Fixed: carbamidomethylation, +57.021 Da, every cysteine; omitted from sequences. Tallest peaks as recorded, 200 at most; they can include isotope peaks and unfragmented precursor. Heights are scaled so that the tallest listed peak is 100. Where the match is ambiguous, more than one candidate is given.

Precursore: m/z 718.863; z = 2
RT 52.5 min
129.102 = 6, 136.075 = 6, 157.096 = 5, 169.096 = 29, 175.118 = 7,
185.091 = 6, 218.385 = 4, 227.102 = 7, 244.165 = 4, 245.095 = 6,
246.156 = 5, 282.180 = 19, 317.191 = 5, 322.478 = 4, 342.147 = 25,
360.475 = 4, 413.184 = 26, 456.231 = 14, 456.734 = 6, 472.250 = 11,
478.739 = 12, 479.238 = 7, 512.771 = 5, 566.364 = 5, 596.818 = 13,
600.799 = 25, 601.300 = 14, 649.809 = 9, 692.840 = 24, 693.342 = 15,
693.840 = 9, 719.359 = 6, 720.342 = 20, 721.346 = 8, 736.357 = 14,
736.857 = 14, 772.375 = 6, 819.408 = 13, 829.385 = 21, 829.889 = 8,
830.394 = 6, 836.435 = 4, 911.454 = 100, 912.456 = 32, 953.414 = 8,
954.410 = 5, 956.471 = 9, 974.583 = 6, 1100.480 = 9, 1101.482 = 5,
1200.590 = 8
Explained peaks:
ion	m/z
y_1	175.118
y_2	246.156
y_4	472.250
y_8	911.454
y_8++	456.231
y_9++	512.771
y_11++	596.818
b_2	245.095
b_3	342.147
b_4	413.184
int(PA)	169.096
int(PE)	227.102
int(PAL)	282.180
y_8++ iso1	456.734
y_8 iso1	912.456
Leading candidate: (+42.01)-AMPALPENVPEAR [0.99]
Modifications: acetylation on the N-terminus
Share of listed intensity explained: 48%
Bond coverage: 7 of 12
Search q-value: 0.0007
Protein match: DNA-binding response regulator PhoP (phoP, A0R4L1)
Observed mass: 1435.711 Da
Residues the ladder does not order: A1-M2, P6-V9, P10-E11
Further peaks fit a co-eluting peptide: AASPHSLCEFIDASPSPFHVCATAAAR (4+, m/z 718.34): y_3 317.191, y_7 720.342, y_8 819.408, b_9 953.414, y_9 956.471, b_10 1100.480, y_11 1200.590

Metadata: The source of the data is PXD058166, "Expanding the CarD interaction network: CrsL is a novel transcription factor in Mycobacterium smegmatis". The analysed material came from Mycolicibacterium smegmatis. FLAG pull-downs were used to find interaction partners of the essential transcription factor CarD and of ApeB in Mycobacterium smegmatis. Eluates from CarD-FLAG, ApeB-FLAG and untagged wild-type strains were analysed at exponential and stationary growth phase, one run each. Sample conditions: material: cells; genotype: ApeB-FLAG; treatment: anhydrotetracycline induction; dose: 10 ng/mL anhydrotetracycline; time: stationary phase (24 h); medium: Middlebrook 7H9 with 0.2% glycerol and 0.05% Tween 80; extract: anti-FLAG immunoprecipitation eluate. Protease for the digest: trypsin. Instrument: Orbitrap Fusion Lumos, HCD.